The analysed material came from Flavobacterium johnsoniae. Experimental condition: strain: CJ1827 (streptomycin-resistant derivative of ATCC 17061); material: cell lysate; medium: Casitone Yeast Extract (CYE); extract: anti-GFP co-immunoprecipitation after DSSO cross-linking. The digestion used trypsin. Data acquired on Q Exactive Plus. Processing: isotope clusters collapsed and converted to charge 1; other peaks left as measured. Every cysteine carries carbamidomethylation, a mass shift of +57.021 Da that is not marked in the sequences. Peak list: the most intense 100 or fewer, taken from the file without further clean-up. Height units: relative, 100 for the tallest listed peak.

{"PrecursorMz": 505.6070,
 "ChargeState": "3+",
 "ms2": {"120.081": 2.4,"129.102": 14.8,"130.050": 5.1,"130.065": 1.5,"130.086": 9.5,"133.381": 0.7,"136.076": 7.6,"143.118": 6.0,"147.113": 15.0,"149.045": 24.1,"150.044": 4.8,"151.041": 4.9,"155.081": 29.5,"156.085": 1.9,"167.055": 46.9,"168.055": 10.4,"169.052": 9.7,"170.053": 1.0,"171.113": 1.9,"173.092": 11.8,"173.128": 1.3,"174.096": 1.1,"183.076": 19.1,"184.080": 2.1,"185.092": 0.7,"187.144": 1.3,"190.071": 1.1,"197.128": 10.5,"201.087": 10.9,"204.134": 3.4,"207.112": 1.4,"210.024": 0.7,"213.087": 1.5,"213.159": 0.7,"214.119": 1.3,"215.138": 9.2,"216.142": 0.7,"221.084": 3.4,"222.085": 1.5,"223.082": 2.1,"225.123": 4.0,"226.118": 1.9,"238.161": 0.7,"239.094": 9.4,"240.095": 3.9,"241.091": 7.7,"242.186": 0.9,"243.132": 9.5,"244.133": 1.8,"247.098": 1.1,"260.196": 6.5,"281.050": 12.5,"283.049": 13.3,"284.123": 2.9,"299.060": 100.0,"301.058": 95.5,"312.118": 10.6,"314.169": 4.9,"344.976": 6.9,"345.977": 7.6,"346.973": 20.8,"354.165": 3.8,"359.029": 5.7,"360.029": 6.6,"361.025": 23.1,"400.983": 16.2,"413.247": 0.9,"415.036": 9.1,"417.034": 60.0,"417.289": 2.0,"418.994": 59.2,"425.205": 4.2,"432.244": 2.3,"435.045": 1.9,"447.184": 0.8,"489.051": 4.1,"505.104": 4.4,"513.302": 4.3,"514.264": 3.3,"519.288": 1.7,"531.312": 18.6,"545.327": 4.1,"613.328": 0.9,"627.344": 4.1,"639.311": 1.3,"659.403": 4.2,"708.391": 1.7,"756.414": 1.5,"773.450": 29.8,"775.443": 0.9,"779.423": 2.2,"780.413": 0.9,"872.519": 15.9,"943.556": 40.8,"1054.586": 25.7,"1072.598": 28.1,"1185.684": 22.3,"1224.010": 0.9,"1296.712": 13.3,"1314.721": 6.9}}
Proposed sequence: EAELEAVNKN(deam)GVLK - probable
Modifications: deamidation on N10
Elemental formula: C65H111N17O24
Error: +0.3 ppm
Source protein: Putative auto-transporter adhesin, head GIN domain (SAMN05444388_101928, A0A1M5HMU5)
Position in protein: 55-68
Organism: Flavobacterium johnsoniae
Measured neutral mass: 1513.799 Da
Order taken from the database: E1-A2, N10-V12
Assigned peaks: y1-H2O at 129.102, y1-NH3 at 130.086, y1 at 147.113, a2 at 173.092, a2 M+1 at 174.096, b2-H2O at 183.076, b2-H2O M+1 at 184.080, b2 at 201.087, y2-H2O at 242.186, y2 at 260.196, b3-H2O at 312.118, internal AEL at 314.169, internal AVNK at 413.247, b4-H2O at 425.205, y5 at 531.312, y6 at 659.403, y7 at 773.450, y8 at 872.519, y9 at 943.556, y10-H2O at 1054.586, y10 at 1072.598, y11 at 1185.684, y12-H2O at 1296.712, y12 at 1314.721